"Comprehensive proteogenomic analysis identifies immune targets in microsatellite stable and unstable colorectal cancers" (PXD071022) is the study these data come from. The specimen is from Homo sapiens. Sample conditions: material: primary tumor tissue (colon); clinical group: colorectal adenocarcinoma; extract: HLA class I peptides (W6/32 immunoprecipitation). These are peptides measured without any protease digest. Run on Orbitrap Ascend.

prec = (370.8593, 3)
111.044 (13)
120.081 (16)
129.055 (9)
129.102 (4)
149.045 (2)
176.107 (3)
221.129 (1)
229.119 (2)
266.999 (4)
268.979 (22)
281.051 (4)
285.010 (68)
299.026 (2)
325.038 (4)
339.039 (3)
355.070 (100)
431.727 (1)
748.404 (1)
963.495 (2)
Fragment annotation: 748.40 -> y_6 | 431.73 -> y_7^2+ +N | 963.50 -> y_8 +T | 229.12 -> y_2-H2O | 221.13 -> a_2 | 120.08 -> imm. F
Plausible peptides:
- FTNKNMKEV - 90%
Modifications: none | Monoisotopic mass: 1109.5539 Da | Explained intensity: 9% | Backbone bonds with an ion: 3 of 8 | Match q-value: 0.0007 | Protein: KATNB1-like protein 1 (KATNBL1, Q9H079) | Position in protein: 32-40 | Taxon: Homo sapiens